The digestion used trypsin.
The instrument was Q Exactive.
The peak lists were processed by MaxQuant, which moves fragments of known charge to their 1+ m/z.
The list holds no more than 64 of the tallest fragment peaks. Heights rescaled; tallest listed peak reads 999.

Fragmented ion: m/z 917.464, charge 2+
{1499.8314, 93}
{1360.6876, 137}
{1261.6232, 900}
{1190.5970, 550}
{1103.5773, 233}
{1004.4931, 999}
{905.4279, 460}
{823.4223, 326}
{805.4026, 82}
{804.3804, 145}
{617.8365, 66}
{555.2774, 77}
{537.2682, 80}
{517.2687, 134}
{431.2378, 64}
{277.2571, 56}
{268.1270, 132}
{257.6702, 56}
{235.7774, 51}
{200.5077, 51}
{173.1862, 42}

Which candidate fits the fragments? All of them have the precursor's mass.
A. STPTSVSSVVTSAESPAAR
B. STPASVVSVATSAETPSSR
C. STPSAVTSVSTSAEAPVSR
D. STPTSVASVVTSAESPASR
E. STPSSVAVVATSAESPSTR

Answer: D
Matched fragment ions of the b and y series: 3 for A, 1 for B, 4 for C, 9 for D and 1 for E.

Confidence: confident
What each peak is: b3-H2O (268.13), y5 (517.27), b6-H2O (555.28), y8 (804.38), y17²⁺ (823.42), y9 (905.43), y10 (1004.49), y11 (1103.58), y12 (1190.60), y13 (1261.62), y14 (1360.69)